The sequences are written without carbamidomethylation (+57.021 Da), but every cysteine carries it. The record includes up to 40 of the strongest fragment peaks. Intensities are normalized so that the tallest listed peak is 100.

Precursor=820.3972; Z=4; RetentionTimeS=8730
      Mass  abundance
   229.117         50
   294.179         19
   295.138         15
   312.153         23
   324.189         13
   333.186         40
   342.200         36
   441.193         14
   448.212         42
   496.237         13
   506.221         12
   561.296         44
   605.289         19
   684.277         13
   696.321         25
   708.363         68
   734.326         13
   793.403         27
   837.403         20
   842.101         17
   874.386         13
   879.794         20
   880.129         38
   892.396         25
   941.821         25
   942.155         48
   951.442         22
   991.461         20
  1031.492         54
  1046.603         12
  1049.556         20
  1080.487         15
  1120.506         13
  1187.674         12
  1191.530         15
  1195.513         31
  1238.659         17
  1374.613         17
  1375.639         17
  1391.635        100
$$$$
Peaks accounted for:
internal VE	229.117
internal PVD	312.153
y3	333.186
internal PVDE	441.193
y4	448.212
b4	506.221
y5	561.296
b5	605.289
internal PVDENE	684.277
y12(2+)	696.321
y6	708.363
b6	734.326
y7	837.403
b8-18	874.386
b8	892.396
y8	951.442
b9	991.461
y9	1080.487
b10	1120.506
y10	1195.513
y12-17	1374.613
y12	1391.635
Proposed peptide: FTEQVESAVEALSANPTLPVDENEFIDASR
Match probability: 99%
Modified residues: none
Calculated monoisotopic mass: 3277.5626 Da
Error: -0.9 ppm
Intensity explained: 61%
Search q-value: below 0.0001
Protein match: Catenin alpha-1 (ctnna1, A0A671TZE5)
Position in protein: 655-684
Precursor neutral mass: 3277.560 Da
Order taken from the database: F1-Q4, S7-A8, A11-L18, P19-V20, A28-R30

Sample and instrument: Material from Sparus aurata was analysed. Recorded for this sample: material: skin mucus; treatment: hypoxia. Digested with trypsin. The peptides were measured on Q Exactive.